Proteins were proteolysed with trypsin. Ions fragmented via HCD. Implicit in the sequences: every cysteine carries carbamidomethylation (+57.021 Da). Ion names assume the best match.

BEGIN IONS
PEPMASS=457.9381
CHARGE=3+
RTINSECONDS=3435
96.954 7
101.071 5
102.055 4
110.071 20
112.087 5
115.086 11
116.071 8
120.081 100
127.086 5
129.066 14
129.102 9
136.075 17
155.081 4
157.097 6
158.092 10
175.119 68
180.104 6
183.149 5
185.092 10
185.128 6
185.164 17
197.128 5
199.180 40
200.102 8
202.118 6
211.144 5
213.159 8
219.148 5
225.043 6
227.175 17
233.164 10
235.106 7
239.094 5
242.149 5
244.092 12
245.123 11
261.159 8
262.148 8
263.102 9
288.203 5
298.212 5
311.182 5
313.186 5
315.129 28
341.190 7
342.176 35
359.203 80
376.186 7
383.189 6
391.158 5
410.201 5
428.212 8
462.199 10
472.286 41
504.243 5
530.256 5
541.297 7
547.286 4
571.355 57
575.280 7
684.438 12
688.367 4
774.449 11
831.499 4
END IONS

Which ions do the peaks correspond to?
175.12 y1 +R | 262.15 y2 +S | 359.20 y3 +P | 180.10 y3++ | 472.29 y4 +I | 571.36 y5 +V | 684.44 y6 +I | 831.50 y7 +F | 227.18 b2 +II | 298.21 b3 +A | 541.30 b6 +GAD | 688.37 b7 +F | 158.09 y1-NH3 | 245.12 y2-NH3 | 341.19 y3-H2O | 342.18 y3-NH3 | 199.18 a2 | 101.07 internal AG-CO | 129.07 internal AG | 157.10 internal PS-CO | 183.15 internal IP-CO | 185.09 internal PS | 185.13 internal IA | 185.16 internal IV-CO | 200.10 internal AGA | 211.14 internal IP | 213.16 internal IV | 233.16 internal FI-CO | 235.11 internal DF-CO | 242.15 internal IAG | 244.09 internal GAD | 261.16 internal FI | 263.10 internal DF | 313.19 internal IAGA | 315.13 internal AGAD | 376.19 internal DFI | 391.16 internal GADF | 112.09 immonium R-NH3 | 120.08 immonium F

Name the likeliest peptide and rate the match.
{"IIAGADFIVIPSR": "very high"}

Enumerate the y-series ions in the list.
y1, y2, y3, y4, y5, y6 and y7.

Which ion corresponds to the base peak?
The m/z 120.081 peak is immonium F, meaning the immonium ion of phenylalanine.

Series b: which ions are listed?
b2, b3, b6 and b7.